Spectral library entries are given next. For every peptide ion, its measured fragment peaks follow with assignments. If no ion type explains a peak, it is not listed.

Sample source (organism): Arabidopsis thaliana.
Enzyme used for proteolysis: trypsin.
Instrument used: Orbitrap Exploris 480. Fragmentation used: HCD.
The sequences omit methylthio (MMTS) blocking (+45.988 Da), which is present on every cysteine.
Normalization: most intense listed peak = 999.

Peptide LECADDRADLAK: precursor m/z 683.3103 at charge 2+
129.103 523 y1-H2O
130.087 409 y1-NH3
147.113 680 y1
215.140 793 a2
218.151 340 y2
243.135 636 b2
331.235 233 y3
392.132 80 b3
518.198 86 b9++
562.249 289 y10++
617.764 70 y11-H2O++
626.770 248 y11++
673.402 100 y6
771.407 113 y7-NH3
788.428 256 y7
903.455 198 y8
974.493 263 y9
1035.390 862 b9
1105.479 106 y10-H2O
1123.491 999 y10
1148.475 305 b10
1191.517 186 a11
1219.512 408 b11
1234.523 75 y11-H2O
1252.534 281 y11
Match confidence: firm

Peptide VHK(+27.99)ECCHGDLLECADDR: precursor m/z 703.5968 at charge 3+
175.119 539 y1
209.140 263 a2
237.135 916 b2
258.145 55 K(+27.99)E-CO internal
273.120 86 y2-NH3
286.141 84 K(+27.99)E internal
290.147 999 y2
294.157 103 HK(+27.99) internal
393.227 179 b3
405.173 61 y3
423.199 57 HK(+27.99)E internal
435.138 62 K(+27.99)EC internal
476.211 98 y4
479.165 101 b7++
507.675 62 b8++
522.269 65 b4
565.188 851 b9++
572.197 365 HK(+27.99)EC internal
621.729 199 b10++
625.208 600 y5
645.265 186 y11++
670.577 275 y16+++
678.269 60 b11++
736.238 88 y6-H2O
754.251 781 y6
794.261 63 y13++
820.259 151 b6
850.278 54 y14-NH3++
858.785 98 y14++
859.285 116 y14++ iso1
867.335 632 y7
936.831 525 y15++
980.419 384 y8
1005.360 64 y16++
1095.447 226 y9
1129.375 86 b9
1152.467 657 y10
1289.529 101 y11
1587.523 57 y13
Match confidence: good